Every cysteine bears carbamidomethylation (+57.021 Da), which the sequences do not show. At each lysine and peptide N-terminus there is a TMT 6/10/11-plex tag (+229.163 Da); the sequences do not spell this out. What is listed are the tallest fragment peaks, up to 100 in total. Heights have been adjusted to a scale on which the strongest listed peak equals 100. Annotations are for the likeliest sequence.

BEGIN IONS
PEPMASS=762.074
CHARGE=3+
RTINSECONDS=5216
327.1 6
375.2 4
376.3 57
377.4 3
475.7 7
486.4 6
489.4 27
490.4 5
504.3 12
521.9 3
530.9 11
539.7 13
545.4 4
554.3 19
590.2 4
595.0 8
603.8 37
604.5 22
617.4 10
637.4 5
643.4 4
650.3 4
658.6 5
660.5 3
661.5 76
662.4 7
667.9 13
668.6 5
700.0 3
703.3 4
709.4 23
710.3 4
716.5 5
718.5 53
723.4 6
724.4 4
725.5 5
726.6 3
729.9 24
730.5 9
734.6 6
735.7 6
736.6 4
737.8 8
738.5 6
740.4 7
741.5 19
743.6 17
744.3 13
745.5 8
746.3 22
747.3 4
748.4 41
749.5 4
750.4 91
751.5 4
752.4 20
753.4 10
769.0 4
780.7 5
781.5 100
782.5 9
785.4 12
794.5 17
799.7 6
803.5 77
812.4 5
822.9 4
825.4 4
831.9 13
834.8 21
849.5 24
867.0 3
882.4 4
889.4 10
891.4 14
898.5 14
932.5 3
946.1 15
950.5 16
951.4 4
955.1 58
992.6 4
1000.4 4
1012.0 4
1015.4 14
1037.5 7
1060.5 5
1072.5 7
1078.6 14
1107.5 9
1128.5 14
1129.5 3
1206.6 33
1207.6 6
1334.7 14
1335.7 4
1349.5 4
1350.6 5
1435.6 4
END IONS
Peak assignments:
| m/z | ion |
|---|---|
| 376.3 | y1+ |
| 489.4 | y2+ |
| 661.5 | y4+ |
| 748.4 | y5+ |
| 849.5 | y6+ |
| 950.5 | y7+ |
| 1078.6 | y8+ |
| 539.7 | y8++ |
| 752.4 | y12++ |
| 781.5 | b5+ |
| 992.6 | b7+ |
| 1107.5 | b8+ |
| 554.3 | b8++ |
| 1206.6 | b9+ |
| 603.8 | b9++ |
| 1334.7 | b10+ |
| 667.9 | b10++ |
| 718.5 | b11++ |
| 769.0 | b12++ |
| 812.4 | b13++ |
| 898.5 | b15++ |
| 955.1 | b16++ |
| 643.4 | y4-H2O+ |
| 530.9 | y8-H2O++ |
| 743.6 | y12-H2O++ |
| 650.3 | b4-H2O+ |
| 595.0 | b9-H2O++ |
| 709.4 | b11-H2O++ |
| 803.5 | b13-H2O++ |
| 831.9 | b14-H2O++ |
| 889.4 | b15-H2O++ |
| 946.1 | b16-H2O++ |
| 377.4 | y1+ 13C |
| 490.4 | y2+ 13C |
| 662.4 | y4+ 13C |
| 749.5 | y5+ 13C |
| 782.5 | b5+ 13C |
| 951.4 | y7+ 13C |
| 1207.6 | b9+ 13C |
| 1335.7 | b10+ 13C |
Shortlist:
1. YSSTLPNDVQTTSGDLK - 0.99
PTMs: only the fixed ones
Theoretical neutral mass: 2283.2000 Da
Matched intensity: 62%
Protein match: Mitochondrial nucleoid-associated protein 1 (MTNAP1, Q9BSJ5)
Protein's organism: Homo sapiens
Precursor neutral mass: 2283.200 Da
Residues whose order the peaks leave open: Y1-L5, P6-N7, G14-D15

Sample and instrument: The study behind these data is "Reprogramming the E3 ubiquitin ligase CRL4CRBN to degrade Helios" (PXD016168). This sample is of Homo sapiens origin. Recorded for this sample: run type: fraction series; strain: Jurkat; material: cells; health: T-cell acute lymphoblastic leukemia cell line; time: 4 hours; tmt channels: vehicle (DMSO) x3, ALV1 1 µM, ALV2 1 µM; fraction: 2. Protease for the digest: trypsin. Spectra from Orbitrap Fusion Lumos, fragmentation method CID. MS2 resolution: low (0.5 m/z tolerance).